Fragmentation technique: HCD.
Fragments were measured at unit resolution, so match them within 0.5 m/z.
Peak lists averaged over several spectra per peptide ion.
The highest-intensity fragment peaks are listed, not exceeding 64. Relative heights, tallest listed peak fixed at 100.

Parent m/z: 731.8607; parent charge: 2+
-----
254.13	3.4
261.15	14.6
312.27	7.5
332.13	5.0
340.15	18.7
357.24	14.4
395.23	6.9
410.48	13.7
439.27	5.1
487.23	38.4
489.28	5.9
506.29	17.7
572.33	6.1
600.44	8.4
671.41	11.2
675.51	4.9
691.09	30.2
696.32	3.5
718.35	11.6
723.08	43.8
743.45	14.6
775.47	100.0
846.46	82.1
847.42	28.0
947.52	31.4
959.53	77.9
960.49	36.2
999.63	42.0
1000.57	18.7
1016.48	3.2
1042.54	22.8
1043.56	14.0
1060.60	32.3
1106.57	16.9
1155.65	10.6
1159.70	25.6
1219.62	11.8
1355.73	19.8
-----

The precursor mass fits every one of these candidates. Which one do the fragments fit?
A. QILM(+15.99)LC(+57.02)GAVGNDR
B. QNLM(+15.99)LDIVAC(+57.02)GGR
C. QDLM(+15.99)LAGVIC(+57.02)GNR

Option C: QDLM(+15.99)LAGVIC(+57.02)GNR.

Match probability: 99%
Marked peaks:
775.47 y7
846.46 y8
959.53 y9
723.08 precursor-H2O++
487.23 b4-NH3
960.49 y9 M+1
847.42 y8 M+1
340.15 b3-NH3
506.29 y4
1106.57 y10
357.24 b3
1219.62 y11
718.35 y6
671.41 b6-NH3
600.44 b5-NH3
489.28 y4-NH3